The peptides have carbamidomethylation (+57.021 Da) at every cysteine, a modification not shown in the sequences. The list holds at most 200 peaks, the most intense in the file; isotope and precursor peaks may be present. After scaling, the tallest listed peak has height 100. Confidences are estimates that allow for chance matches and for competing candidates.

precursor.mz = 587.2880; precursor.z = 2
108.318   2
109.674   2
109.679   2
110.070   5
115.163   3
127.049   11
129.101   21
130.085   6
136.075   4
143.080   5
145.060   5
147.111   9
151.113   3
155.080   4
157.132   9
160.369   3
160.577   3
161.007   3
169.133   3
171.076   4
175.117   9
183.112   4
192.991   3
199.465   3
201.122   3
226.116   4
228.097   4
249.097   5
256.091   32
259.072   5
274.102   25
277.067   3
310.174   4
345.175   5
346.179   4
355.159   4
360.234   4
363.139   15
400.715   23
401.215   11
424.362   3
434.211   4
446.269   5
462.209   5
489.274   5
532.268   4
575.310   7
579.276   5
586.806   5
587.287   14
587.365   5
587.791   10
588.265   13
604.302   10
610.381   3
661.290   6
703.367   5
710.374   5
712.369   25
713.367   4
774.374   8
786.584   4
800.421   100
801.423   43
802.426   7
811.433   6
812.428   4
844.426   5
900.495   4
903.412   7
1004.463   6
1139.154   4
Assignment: [-17.0265]-QHNVHESIAR (prob. 99%)
Modifications: cyclisation to pyroglutamate on the N-terminus
Elemental formula: C49H76N18O16
Theoretical neutral mass: 1172.5687 Da
Precursor error: -6.1 ppm
Protein: XRE family transcriptional regulator (Fjoh_3555, A5FE05)
Taxon: Flavobacterium johnsoniae
Neutral mass: 1172.561 Da
Order taken from the database: Q1-H2, S7-A9
Peak identities: 110.070 = immonium H | 175.117 = y1 | 249.097 = b2 | 363.139 = b3 | 434.211 = a4 | 446.269 = y4 | 462.209 = b4 | 575.310 = y5 | 587.287 = parent^2 | 587.791 = parent^2+i | 712.369 = y6 | 713.367 = y6+i | 811.433 = y7

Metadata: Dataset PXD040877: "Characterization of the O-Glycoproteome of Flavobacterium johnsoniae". The sample was sourced from Flavobacterium johnsoniae UW101. Conditions of this sample: strain: UW101; material: soluble fraction; extract: SDS-PAGE gel bands, trypsin digest. Cleavage enzyme: trypsin. Acquisition was done on Orbitrap Fusion Lumos.